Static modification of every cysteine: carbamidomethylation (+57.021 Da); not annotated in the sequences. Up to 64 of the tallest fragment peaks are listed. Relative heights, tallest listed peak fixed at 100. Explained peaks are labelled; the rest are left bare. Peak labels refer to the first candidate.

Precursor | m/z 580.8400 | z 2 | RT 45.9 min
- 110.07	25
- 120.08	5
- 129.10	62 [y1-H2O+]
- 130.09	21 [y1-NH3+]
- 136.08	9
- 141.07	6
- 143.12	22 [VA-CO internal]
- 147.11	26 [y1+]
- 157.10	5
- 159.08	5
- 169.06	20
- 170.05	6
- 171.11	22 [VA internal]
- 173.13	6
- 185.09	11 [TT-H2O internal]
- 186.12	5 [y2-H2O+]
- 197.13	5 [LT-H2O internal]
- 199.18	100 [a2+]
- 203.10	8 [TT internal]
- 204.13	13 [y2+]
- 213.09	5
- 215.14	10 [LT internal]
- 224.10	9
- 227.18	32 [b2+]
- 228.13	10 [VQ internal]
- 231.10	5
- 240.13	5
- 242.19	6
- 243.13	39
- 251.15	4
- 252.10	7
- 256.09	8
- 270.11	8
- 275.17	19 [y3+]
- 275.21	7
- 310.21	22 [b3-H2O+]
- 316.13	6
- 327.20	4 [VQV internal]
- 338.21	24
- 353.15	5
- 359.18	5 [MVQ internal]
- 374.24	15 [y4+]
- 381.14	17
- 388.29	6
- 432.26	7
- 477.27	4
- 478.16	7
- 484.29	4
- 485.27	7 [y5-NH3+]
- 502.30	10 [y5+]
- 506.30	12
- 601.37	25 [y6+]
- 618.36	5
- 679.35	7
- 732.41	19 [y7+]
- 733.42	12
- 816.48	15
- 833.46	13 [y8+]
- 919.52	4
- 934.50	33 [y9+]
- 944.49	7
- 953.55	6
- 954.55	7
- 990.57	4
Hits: {"ILTTMVQVAGK": "99%"}
Formula: C51H93N13O15S | Calculated monoisotopic mass: 1159.6635 Da | Precursor error: +1.7 ppm | Matched intensity: 60% | Protein match: Glucokinase regulatory protein (GCKR, Q14397) | Residues whose order the peaks leave open: none

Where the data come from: The sample analysed here came from Homo sapiens. Precursors were fragmented using HCD.